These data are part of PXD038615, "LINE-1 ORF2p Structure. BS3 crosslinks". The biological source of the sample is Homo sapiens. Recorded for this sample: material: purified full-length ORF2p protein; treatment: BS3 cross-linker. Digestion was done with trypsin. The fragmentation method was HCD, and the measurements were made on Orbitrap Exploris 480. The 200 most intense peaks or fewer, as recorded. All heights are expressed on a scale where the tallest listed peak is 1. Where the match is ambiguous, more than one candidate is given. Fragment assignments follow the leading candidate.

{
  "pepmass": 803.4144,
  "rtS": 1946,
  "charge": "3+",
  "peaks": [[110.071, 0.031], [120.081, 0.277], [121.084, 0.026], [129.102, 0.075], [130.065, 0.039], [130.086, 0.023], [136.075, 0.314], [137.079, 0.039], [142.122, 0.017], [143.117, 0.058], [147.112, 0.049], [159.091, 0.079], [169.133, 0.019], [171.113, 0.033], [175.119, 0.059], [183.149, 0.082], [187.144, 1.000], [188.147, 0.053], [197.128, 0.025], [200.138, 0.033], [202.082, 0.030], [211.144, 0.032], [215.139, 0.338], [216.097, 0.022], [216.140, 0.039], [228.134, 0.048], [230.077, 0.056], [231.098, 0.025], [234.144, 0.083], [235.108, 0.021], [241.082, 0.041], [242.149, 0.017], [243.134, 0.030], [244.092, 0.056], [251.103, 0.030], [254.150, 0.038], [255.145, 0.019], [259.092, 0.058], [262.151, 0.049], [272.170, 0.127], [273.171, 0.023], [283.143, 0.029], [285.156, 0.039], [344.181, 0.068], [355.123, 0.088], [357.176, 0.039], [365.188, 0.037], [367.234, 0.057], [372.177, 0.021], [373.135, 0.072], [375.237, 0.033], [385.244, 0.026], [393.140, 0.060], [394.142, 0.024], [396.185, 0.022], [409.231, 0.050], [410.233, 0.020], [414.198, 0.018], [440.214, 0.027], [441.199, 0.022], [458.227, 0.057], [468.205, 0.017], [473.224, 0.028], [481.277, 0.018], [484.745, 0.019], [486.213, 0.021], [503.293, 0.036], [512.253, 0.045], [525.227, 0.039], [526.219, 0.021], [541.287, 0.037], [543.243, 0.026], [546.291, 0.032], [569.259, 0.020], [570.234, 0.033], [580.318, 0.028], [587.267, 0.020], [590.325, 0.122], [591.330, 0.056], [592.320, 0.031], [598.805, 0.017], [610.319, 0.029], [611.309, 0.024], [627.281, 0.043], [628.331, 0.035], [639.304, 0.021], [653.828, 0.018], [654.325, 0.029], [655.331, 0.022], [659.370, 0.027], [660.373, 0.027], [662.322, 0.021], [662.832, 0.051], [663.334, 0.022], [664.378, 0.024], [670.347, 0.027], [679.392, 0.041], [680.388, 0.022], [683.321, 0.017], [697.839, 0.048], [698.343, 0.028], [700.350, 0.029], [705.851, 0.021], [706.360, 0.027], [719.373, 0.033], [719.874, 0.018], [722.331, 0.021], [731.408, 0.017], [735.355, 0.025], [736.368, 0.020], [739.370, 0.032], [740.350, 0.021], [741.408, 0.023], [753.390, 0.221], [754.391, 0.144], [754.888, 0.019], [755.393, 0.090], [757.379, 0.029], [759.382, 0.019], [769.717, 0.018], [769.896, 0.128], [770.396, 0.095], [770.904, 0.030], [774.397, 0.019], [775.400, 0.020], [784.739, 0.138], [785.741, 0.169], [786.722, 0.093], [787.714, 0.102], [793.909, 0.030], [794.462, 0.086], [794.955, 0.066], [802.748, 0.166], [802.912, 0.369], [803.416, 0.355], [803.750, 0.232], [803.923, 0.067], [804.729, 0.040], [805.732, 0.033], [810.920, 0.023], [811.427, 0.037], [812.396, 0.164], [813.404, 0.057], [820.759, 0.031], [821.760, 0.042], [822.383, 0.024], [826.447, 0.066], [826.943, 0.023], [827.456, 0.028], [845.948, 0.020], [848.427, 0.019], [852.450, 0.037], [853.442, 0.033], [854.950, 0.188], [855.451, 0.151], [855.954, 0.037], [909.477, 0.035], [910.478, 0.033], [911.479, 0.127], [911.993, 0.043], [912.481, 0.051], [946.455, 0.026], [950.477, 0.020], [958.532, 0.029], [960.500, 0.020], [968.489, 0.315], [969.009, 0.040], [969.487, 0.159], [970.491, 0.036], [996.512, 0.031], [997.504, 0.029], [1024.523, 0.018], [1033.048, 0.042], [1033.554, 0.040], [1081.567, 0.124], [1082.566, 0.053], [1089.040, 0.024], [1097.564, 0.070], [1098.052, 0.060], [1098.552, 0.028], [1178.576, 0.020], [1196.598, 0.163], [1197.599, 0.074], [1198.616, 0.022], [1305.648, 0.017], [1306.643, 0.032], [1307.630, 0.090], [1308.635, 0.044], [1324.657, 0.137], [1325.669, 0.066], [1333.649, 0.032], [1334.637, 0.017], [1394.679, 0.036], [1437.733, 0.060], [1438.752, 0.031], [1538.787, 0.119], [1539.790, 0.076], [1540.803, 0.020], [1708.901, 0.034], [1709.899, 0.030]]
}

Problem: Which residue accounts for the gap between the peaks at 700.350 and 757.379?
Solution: The peaks are 57.029 apart, matching glycine (G) with residue mass 57.021.

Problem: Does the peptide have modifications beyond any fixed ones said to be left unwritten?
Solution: No reportable modification.

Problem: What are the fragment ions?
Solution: {"147.112": "y1", "234.144": "y2", "365.188": "y3", "512.253": "y4", "627.281": "y5", "812.396": "y7", "968.489": "y9", "484.745": "y9++", "1081.567": "y10", "541.287": "y10++", "1196.598": "y11", "598.805": "y11++", "1324.657": "y12", "662.832": "y12++", "1437.733": "y13", "719.373": "y13++", "1538.787": "y14", "769.896": "y14++", "826.447": "y15++", "1708.901": "y16", "854.950": "y16++", "1033.048": "y19++", "1097.564": "y20++", "215.139": "b2", "344.181": "b3", "473.224": "b4", "587.267": "b5", "700.350": "b6", "757.379": "b7", "129.102": "y1-H2O", "130.086": "y1-NH3", "950.477": "y9-H2O", "1178.576": "y11-H2O", "1306.643": "y12-H2O", "1307.630": "y12-NH3", "653.828": "y12-H2O++", "654.325": "y12-NH3++", "845.948": "y16-H2O++", "1024.523": "y19-NH3++", "1089.040": "y20-NH3++", "197.128": "b2-H2O", "569.259": "b5-H2O", "570.234": "b5-NH3", "683.321": "b6-NH3", "739.370": "b7-H2O", "740.350": "b7-NH3", "852.450": "b8-H2O", "187.144": "a2", "803.416": "p+++", "143.117": "internal LG-CO", "171.113": "internal LG", "200.138": "internal NL-CO", "216.097": "internal EN-CO", "228.134": "internal NL", "231.098": "internal EE-CO", "241.082": "internal EE-H2O", "242.149": "internal IQ", "243.134": "internal LE", "244.092": "internal EN", "259.092": "internal EE", "285.156": "internal NLG", "355.123": "internal EEN-H2O", "357.176": "internal ENL", "372.177": "internal LEE", "373.135": "internal EEN", "385.244": "internal LGIT", "394.142": "internal DFM", "414.198": "internal ENLG", "458.227": "internal TIQD", "120.081": "immonium F", "121.084": "immonium F 13C", "188.147": "a2 13C", "216.140": "b2 13C", "663.334": "y12++ 13C", "719.874": "y13++ 13C", "770.396": "y14++ 13C", "770.904": "y14++ 13C2", "803.750": "p+++ 13C", "813.404": "y7 13C", "826.943": "y15++ 13C", "855.451": "y16++ 13C", "855.954": "y16++ 13C2", "969.487": "y9 13C", "970.491": "y9 13C2", "1033.554": "y19++ 13C", "1082.566": "y10 13C", "1197.599": "y11 13C", "1308.635": "y12-NH3 13C", "1325.669": "y12 13C", "1539.790": "y14 13C", "1540.803": "y14 13C2", "1709.899": "y16 13C"}

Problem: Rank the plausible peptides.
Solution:
* TLEENLGITIQDIGVGKDFMSK: 0.99

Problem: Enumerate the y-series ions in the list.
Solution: y1, y2, y3, y4, y5, y7, y9, y10, y11, y12, y13, y14, y15, y16, y19 and y20.